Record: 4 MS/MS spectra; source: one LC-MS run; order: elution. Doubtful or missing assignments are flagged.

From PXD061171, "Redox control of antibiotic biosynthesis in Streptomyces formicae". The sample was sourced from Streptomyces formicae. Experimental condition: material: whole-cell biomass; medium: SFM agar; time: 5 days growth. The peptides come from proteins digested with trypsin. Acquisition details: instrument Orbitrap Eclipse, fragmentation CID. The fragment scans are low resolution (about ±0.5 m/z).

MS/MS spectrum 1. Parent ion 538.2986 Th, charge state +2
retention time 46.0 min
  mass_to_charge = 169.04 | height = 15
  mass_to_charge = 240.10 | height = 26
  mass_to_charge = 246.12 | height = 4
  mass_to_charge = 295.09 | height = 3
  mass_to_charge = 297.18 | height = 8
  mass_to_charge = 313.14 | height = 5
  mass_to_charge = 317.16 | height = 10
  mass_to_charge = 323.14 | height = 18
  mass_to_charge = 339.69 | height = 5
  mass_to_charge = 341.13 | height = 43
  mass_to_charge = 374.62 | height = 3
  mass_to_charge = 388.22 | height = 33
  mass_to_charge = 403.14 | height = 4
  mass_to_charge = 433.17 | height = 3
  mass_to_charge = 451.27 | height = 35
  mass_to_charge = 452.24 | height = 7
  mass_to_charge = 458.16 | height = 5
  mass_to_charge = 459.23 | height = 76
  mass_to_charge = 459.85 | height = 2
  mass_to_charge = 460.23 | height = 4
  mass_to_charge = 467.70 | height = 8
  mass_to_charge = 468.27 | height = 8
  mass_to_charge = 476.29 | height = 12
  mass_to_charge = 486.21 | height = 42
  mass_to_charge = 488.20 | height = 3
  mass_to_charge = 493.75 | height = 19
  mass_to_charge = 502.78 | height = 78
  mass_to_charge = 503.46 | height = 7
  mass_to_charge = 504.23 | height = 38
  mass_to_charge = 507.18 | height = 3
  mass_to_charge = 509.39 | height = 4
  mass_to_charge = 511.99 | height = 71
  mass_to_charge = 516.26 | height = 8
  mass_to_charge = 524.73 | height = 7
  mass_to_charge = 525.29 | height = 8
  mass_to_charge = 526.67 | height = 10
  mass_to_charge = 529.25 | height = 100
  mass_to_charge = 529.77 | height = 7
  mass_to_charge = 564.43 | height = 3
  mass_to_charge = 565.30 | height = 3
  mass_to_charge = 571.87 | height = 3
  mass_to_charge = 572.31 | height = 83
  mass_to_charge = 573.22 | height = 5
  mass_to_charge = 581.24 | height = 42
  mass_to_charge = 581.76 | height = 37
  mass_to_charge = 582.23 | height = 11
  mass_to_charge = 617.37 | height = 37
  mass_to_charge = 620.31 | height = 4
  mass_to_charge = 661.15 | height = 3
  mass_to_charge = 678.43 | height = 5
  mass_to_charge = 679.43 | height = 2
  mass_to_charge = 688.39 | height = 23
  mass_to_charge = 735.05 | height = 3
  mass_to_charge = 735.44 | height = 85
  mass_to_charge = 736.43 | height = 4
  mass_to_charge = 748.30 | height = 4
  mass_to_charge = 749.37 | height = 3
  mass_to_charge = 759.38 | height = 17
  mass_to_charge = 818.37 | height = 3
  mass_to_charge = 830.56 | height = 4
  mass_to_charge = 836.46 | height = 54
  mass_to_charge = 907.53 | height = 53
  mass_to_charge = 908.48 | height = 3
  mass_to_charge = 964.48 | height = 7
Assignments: nothing assigned
Candidate peptides: not identified

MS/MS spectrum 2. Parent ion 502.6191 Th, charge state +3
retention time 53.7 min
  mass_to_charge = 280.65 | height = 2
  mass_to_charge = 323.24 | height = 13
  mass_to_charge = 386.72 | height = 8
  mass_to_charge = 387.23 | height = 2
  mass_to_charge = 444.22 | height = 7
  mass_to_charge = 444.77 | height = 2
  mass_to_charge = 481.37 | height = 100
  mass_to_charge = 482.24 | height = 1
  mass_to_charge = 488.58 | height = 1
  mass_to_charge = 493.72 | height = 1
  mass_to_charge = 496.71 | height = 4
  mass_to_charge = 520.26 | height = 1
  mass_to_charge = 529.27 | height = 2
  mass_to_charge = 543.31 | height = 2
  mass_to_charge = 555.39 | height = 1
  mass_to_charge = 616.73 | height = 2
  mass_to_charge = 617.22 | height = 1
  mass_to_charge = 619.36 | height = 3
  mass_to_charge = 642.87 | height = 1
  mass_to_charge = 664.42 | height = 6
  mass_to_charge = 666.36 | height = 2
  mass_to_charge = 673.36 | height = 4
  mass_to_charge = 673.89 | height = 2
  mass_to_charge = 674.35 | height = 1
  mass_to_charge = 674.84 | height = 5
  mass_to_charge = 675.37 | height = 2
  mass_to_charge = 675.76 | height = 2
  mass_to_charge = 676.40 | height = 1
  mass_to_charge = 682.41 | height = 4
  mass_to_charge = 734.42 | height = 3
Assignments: y5 619.36, y6 +D 734.42, b4++ 386.72, b5++ +D 444.22, b8++ +VVM[Oxidation] 616.73, prec-H2O+++ 496.71
Candidate peptides:
1. [TMTpro]-VRPDDVVM[Oxidation]VR (confidence 0.90)
Chemical formula: C58[13C]7H113N17[15N]2O19S; Source protein: Small ribosomal subunit protein uS4 (rpsD, A0A291Q476); Protein's organism: Streptomyces formicae

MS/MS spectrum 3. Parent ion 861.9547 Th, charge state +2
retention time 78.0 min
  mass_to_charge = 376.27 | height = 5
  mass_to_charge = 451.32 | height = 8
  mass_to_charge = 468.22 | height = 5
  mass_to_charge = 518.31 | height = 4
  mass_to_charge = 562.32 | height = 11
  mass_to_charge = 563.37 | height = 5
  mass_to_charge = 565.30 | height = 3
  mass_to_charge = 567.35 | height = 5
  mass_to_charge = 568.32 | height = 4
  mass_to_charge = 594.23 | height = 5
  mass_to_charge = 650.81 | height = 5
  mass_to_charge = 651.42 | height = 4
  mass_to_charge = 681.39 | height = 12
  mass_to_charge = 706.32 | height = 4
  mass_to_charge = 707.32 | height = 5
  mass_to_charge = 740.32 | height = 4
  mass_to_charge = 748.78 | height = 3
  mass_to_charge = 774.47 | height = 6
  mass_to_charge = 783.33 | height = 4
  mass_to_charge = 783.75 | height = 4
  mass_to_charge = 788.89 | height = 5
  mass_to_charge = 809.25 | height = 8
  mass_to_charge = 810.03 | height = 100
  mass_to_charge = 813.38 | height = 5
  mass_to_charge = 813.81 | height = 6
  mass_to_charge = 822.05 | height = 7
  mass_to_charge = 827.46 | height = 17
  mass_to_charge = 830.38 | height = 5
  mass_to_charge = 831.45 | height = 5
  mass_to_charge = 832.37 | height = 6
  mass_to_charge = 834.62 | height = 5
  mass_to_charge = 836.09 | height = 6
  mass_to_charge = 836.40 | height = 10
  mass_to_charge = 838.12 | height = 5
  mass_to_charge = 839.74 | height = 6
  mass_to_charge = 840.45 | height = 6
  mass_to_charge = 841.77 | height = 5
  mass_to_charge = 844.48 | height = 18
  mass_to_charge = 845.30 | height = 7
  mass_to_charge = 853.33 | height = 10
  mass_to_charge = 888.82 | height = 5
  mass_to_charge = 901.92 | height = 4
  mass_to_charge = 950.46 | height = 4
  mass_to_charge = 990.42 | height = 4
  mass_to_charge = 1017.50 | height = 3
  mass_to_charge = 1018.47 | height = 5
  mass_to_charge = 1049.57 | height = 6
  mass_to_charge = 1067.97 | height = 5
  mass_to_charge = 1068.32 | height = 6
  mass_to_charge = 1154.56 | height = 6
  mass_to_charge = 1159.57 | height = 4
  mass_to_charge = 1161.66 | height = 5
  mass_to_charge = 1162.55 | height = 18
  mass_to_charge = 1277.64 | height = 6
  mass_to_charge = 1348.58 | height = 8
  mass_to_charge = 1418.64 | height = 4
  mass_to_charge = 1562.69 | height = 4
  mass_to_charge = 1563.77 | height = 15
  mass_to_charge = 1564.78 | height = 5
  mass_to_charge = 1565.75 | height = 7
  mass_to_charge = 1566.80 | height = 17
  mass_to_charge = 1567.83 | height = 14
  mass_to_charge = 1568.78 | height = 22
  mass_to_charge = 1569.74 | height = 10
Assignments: y6 706.32, y10 1161.66, b1 +[TMTpro]-A 376.27, b3 +AD 562.32, b5 +LV 774.47, b7 +NE 1017.50, y4-H2O 518.31, b3 isotope 563.37
Candidate peptides:
1. [TMTpro]-AADLVNEGLTEMR (confidence 0.90)
Chemical formula: C66[13C]7H124N18[15N]2O25S; Source protein: DNA polymerase III subunit gamma/tau (dnaX, A0A291QBS3); Protein's organism: Streptomyces formicae

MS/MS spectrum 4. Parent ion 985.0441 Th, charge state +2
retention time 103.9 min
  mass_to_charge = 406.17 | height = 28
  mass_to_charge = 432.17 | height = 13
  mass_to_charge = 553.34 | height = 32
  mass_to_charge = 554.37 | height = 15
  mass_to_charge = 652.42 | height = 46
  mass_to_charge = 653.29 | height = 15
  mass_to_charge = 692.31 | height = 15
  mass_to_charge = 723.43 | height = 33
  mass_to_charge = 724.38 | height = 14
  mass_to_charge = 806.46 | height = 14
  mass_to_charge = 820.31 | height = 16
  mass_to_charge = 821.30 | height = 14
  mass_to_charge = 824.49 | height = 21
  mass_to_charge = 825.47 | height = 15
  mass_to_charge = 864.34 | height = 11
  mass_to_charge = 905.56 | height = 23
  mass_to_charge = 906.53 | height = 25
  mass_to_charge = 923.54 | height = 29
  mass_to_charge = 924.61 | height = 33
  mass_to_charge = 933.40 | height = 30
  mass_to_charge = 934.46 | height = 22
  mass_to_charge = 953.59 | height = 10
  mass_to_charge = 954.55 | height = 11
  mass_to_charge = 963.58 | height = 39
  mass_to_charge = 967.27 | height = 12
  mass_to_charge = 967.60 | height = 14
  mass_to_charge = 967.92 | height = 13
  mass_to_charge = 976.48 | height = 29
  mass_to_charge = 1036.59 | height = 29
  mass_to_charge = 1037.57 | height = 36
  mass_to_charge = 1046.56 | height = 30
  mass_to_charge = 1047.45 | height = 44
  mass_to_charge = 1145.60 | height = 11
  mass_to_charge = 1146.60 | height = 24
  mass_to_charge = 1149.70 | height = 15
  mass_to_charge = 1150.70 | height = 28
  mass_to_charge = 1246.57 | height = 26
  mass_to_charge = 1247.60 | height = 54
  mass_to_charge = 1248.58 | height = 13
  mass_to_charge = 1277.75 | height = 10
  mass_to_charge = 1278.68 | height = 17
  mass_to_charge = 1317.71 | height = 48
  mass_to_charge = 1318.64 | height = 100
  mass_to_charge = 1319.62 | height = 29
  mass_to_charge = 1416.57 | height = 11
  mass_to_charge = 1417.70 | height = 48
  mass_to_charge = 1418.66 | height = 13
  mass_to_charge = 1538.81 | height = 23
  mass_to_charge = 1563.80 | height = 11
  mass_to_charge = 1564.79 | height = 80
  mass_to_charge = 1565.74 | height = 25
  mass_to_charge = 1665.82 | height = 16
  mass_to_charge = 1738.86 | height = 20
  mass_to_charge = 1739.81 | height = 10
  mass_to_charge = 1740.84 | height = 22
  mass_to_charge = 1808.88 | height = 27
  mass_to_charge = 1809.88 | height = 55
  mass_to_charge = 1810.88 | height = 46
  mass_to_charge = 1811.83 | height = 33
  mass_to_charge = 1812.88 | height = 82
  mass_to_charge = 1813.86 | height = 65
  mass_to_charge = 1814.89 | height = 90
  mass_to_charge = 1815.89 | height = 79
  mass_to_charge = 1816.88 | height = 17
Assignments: y4 432.17, y6 +ME 692.31, y7 +Q 820.31, y8 +L 933.40, y9 +L 1046.56, y10 +V 1145.60, y11 +T 1246.57, y12 +A 1317.71, y14 +FV 1563.80, b1 +[TMTpro]-T 406.17, b2 +F 553.34, b3 +V 652.42, b4 +A 723.43, b5 +T 824.49, b6 +V 923.54, b7 +L 1036.59, b8 +L 1149.70, b9 +Q 1277.75, b5-H2O 806.46, b6-H2O 905.56, b6-NH3 906.53, b2 isotope 554.37, b3 isotope 653.29, b4 isotope 724.38, y8 isotope 934.46
Candidate peptides:
1. [TMTpro]-TFVATVLLQMEAEGR (confidence 0.99)
Chemical formula: C81[13C]7H146N20[15N]2O26S